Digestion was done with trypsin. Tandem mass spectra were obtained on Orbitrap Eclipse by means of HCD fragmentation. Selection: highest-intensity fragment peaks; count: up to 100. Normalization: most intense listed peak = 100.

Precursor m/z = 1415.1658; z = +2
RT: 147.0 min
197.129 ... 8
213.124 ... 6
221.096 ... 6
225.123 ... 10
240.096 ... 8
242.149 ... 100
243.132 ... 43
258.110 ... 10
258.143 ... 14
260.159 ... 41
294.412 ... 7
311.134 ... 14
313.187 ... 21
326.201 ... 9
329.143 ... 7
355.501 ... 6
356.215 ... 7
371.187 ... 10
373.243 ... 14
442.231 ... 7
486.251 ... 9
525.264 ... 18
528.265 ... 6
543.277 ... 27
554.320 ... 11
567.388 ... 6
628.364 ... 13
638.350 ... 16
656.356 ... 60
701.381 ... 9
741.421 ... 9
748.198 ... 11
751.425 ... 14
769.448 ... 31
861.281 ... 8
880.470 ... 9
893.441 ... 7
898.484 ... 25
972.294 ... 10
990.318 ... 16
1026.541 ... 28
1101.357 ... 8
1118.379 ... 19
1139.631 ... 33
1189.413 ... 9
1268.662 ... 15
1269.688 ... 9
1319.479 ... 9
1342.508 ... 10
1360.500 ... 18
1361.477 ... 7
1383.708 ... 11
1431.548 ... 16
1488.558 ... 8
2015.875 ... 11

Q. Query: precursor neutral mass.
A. 2828.317 Da, which is the difference m/z − 1.00728 multiplied by 2.

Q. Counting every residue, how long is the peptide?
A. The peptide is 26 residues long.

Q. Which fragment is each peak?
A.
260.159  y2 +QL
373.243  y3 +L
701.381  y6 +EQA
258.143  b3 +SAV
486.251  b5 +LD
543.277  b6 +G
656.356  b7 +I
769.448  b8 +L
898.484  b9 +E
1026.541  b10 +Q
1139.631  b11 +L
1268.662  b12 +E
1383.708  b13 +D
2015.875  b19
242.149  y2-H2O
243.132  y2-NH3
356.215  y3-NH3
525.264  b6-H2O
638.350  b7-H2O
751.425  b8-H2O
880.470  b9-H2O
628.364  a7
311.134  internal EQA-H2O
313.187  internal QAL
329.143  internal EQA
442.231  internal IEQA

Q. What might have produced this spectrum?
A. SAVLDGILEQLEDGDDDDDIEQALQL (confidence 90%)

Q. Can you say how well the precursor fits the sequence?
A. Against the calculated m/z of 1415.1616, the error is +2.9 ppm.

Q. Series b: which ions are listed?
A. b3, b5, b6, b7, b8, b9, b10, b11, b12, b13 and b19.